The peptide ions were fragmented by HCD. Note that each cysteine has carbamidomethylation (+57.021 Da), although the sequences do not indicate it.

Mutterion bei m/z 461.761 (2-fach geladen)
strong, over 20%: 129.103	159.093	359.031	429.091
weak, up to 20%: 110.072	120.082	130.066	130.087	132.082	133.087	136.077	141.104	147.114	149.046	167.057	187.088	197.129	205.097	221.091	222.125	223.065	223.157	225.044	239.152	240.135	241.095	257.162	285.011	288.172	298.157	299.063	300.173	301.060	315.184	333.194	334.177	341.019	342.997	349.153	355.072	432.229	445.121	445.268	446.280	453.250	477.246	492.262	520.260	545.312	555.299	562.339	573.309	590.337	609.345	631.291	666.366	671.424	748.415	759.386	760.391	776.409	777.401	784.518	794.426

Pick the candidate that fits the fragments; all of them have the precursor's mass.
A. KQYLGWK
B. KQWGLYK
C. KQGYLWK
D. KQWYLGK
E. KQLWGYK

C

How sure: almost certain
Interpreted peaks: 129.103 y1-18; 130.087 y1-17; 136.077 immonium Y; 147.114 y1; 159.093 immonium W; 239.152 b2-18; 240.135 b2-17; 257.162 b2; 315.184 y2-18; 333.194 y2; 334.177 int GYL; 349.153 int QGY; 446.280 y3; 453.250 precursor-17(2+); 477.246 b4; 520.260 int GYLW; 562.339 a5; 573.309 b5-17; 590.337 b5; 609.345 y4; 666.366 y5; 748.415 a6; 759.386 b6-17; 776.409 b6; 777.401 y6-17; 794.426 y6